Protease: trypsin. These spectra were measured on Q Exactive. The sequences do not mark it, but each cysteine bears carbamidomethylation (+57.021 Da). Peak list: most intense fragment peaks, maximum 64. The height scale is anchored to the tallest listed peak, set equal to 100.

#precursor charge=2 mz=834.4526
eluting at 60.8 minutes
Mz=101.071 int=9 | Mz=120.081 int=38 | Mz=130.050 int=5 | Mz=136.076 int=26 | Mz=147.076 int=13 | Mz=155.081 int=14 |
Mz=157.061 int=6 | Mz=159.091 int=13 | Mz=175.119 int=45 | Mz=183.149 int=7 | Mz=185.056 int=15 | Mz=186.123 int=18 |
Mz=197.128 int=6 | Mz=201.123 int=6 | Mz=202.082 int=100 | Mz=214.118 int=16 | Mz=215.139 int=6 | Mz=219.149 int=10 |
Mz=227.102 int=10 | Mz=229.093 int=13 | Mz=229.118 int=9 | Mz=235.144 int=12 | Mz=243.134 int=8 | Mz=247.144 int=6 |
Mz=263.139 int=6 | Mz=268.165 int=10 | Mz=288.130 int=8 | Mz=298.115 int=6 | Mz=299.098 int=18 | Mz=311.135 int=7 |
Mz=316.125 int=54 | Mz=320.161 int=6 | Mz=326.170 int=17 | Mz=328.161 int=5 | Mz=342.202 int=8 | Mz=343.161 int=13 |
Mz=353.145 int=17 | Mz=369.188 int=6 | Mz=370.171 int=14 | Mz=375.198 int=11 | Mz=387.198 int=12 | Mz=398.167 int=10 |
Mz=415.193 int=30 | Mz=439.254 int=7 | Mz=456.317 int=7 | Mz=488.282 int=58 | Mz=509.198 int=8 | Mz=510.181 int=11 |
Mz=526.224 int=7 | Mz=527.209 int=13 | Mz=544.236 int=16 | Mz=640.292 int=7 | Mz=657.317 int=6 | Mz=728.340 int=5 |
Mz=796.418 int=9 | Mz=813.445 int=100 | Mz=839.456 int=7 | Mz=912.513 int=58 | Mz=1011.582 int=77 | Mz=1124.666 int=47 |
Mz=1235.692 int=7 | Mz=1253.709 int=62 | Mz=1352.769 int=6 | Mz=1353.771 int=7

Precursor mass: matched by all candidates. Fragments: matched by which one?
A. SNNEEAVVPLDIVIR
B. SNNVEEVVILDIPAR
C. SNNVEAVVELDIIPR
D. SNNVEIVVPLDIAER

D

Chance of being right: 99%
Peak annotations: y1 at 175.119, b2-NH3 at 185.056, int NV-CO at 186.123, int VP at 197.128, int VE-CO at 201.123, b2 at 202.082, int NV at 214.118, int EI-CO at 215.139, int NN at 229.093, int VE at 229.118, int EI at 243.134, a3 at 288.130, b3-H2O at 298.115, b3-NH3 at 299.098, b3 at 316.125, int PLD at 326.170, int NNV at 328.161, int VEI at 342.202, int NVE at 343.161, y3 at 375.198, a4 at 387.198, b4-NH3 at 398.167, b4 at 415.193, int PLDI at 439.254, y4 at 488.282, b5-H2O at 526.224, b5-NH3 at 527.209, b5 at 544.236, b6-NH3 at 640.292, b6 at 657.317, y7-NH3 at 796.418, y7 at 813.445, y8 at 912.513, y9 at 1011.582, y10 at 1124.666, y11-H2O at 1235.692, y11 at 1253.709, y12 at 1352.769, y12 13C at 1353.771